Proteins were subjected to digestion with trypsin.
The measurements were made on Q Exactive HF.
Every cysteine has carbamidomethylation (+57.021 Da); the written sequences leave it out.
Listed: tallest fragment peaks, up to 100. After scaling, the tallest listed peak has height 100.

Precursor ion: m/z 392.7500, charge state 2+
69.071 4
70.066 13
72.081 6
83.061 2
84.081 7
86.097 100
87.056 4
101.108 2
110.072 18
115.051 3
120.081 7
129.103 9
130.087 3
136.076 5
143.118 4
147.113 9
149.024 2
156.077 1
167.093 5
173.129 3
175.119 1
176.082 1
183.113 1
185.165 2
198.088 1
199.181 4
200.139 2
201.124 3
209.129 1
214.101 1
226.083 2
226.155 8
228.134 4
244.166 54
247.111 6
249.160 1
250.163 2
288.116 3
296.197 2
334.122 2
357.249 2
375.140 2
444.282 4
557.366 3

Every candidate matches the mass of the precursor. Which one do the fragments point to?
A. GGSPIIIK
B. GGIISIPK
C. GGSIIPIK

B; GGIISIPK. Tally of matched b and y ions: 2 for A, 7 for B and 3 for C.

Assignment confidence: 0.99
Fragment matches: 147.113 y1, 244.166 y2, 357.249 y3, 444.282 y4, 557.366 y5, 115.051 b2, 228.134 b3, 129.103 y1-H2O, 130.087 y1-NH3, 226.155 y2-H2O, 87.056 a2, 200.139 a3, 173.129 int IS-CO, 183.113 int IS-H2O, 201.124 int IS, 70.066 immonium P, 84.081 immonium K-NH3, 86.097 immonium L/I, 101.108 immonium K